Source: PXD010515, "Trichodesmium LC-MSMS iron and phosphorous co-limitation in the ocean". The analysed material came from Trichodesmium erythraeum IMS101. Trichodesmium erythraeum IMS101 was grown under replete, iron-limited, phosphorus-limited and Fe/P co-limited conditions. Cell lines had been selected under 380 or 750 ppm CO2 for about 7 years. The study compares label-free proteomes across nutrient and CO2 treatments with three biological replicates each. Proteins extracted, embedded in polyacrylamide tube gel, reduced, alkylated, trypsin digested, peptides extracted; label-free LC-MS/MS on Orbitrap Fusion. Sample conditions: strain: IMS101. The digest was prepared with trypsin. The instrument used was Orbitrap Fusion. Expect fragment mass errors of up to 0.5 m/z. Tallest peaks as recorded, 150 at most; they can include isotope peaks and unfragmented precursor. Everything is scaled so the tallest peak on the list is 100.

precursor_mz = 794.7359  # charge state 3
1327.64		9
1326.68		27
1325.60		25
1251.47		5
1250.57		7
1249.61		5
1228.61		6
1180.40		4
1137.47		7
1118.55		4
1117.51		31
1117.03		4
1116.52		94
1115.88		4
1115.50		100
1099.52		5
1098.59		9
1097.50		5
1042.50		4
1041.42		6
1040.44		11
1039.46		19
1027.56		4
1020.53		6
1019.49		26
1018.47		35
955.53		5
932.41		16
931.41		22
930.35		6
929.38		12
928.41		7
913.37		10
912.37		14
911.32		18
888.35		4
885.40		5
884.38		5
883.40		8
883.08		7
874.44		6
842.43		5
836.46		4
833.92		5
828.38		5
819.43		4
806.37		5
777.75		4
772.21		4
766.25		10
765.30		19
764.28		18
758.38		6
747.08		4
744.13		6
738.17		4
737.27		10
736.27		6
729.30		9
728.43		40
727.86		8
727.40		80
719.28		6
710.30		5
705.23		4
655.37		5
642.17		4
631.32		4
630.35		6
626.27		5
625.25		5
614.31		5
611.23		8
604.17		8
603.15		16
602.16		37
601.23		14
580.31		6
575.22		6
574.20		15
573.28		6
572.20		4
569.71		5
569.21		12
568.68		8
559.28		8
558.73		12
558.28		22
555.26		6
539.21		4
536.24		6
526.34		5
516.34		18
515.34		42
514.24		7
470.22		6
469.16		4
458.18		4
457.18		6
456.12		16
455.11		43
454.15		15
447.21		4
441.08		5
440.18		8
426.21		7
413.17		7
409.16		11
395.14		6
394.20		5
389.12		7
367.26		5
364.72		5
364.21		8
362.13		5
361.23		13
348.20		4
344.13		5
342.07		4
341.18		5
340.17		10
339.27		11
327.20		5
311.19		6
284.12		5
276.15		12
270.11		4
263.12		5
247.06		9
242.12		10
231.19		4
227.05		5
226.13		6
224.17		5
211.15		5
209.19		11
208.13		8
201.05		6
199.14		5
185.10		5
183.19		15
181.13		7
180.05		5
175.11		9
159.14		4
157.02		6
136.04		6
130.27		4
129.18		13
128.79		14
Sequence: QPMDFYFKPIPSGFPDNILR (almost certain, 99%)
Mods: none; Explained intensity: 42%; Protein: N-acyl-D-glucosamine 2-epimerase (Tery_5018, Q10UZ4); Species: Trichodesmium erythraeum; Neutral mass: 2381.186 Da; Stretches of unproven order: Q1-P2, M3-F7, N17-L19
Explained peaks: {"1115.50": "y10", "727.40": "y6 or y13++", "455.11": "b4-NH3", "515.34": "y4", "602.16": "b5-NH3", "1018.47": "y9", "1019.49": "y9 isotope", "1325.60": "y12", "931.41": "y8", "558.28": "y10++", "765.30": "b6-NH3", "764.28": "b6-H2O", "911.32": "b7-H2O", "516.34": "y4 isotope", "456.12": "b4-NH3 isotope", "603.15": "b5-NH3 isotope", "932.41": "y8 isotope", "454.15": "b4-H2O", "601.23": "b5-H2O", "929.38": "b7", "766.25": "b6-NH3 isotope", "175.11": "y1", "208.13": "b2-H2O", "364.21": "y6++", "1137.47": "b9-NH3", "874.44": "y7", "157.02": "y1-H2O", "630.35": "y5", "226.13": "b2", "136.04": "imm(Y)", "1228.61": "y11", "930.35": "b7 isotope", "828.38": "b14++", "270.11": "y2-H2O"}